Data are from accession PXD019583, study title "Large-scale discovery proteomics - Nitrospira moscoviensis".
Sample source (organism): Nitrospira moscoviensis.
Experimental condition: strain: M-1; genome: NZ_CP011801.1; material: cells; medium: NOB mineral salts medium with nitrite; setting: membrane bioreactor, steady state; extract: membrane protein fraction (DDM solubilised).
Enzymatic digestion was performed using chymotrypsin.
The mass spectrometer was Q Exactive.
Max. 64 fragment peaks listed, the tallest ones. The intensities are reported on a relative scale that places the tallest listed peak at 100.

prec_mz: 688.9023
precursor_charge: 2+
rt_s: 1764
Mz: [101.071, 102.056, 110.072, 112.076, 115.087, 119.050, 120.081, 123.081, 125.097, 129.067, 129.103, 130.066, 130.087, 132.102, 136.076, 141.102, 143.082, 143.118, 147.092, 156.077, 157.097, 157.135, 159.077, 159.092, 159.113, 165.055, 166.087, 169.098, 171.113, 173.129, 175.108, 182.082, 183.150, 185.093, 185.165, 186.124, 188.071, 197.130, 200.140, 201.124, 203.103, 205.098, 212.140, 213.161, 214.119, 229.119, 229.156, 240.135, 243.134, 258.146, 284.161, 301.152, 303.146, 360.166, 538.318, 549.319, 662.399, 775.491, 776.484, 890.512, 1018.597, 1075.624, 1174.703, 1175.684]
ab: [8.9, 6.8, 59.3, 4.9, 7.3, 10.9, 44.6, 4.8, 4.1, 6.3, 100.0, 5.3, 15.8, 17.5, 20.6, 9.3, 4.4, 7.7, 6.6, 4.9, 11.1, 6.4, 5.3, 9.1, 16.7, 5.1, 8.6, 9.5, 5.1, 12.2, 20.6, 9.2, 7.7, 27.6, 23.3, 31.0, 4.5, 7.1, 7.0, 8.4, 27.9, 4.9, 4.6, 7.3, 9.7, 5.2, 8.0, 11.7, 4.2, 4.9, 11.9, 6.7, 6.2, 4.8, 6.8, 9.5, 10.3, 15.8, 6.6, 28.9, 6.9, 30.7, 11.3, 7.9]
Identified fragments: y1 (132.102), y4 (549.319), y5 (662.399), y6 (775.491), y7 (890.512), y8 (1018.597), y9 (1075.624), y9^2 (538.318), y10 (1174.703), b2 (203.103), b2-18 (185.093), b3-18 (284.161), a2 (175.108), int TVG-18 (240.135), int TVG (258.146), int GKD (301.152), imm(F) (120.081)
Interpretation: TTVGKDLLRNFL
Match probability: 0.99
Chemical formula: C62H105N17O18; Precursor error: +5.6 ppm; Bonds covered: 8 of 11; Organism: Nitrospira moscoviensis; Measured neutral mass: 1375.790 Da